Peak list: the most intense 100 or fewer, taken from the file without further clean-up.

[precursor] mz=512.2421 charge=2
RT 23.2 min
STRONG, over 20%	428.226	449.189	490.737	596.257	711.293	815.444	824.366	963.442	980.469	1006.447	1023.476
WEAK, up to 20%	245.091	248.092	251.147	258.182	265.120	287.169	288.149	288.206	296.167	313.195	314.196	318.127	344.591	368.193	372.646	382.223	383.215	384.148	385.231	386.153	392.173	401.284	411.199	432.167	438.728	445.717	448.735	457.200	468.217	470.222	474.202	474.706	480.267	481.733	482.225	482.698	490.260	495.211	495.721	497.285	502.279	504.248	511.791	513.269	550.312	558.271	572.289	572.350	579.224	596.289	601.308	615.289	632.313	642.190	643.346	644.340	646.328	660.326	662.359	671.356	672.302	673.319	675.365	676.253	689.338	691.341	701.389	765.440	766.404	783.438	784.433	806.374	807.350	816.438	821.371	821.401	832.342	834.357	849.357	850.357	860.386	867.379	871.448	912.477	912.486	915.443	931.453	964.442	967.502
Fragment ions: [(392.17, "y3+"), (449.19, "y4+"), (596.26, "y5+"), (711.29, "y6+"), (824.37, "y7+"), (313.20, "b2+"), (428.23, "b3+"), (288.15, "b4++"), (632.31, "b5+"), (689.34, "b6+"), (849.36, "b7+"), (318.13, "y2-NH3+"), (432.17, "y4-NH3+"), (579.22, "y5-NH3+"), (806.37, "y7-H2O+"), (807.35, "y7-NH3+"), (296.17, "b2-NH3+"), (411.20, "b3-NH3+"), (558.27, "b4-NH3+"), (615.29, "b5-NH3+"), (672.30, "b6-NH3+"), (832.34, "b7-NH3+"), (821.37, "a7+"), (1023.48, "parent+"), (850.36, "b7+ 13C")]
Putative peptide: (carb)-RLDFGGC(cam)R, probable, 85%
PTMs: carbamylation on the N-terminus and carbamidomethylation on C7
Monoisotopic mass: 1022.4716 Da
Mass error: -1.9 ppm
Backbone bonds with an ion: 7 of 7
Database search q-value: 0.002
Neutral mass: 1022.470 Da
Order taken from the database: none

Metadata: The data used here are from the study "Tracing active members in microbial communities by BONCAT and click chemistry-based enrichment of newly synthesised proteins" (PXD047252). The study's record names Saccharomyces cerevisiae and Escherichia coli str. K-12 substr. W3110. Sample conditions: extract: newly synthesised protein eluate (amino acid-blocked streptavidin beads). The proteins had been digested by trypsin. Instrument | Bruker Daltonics timsTOF series.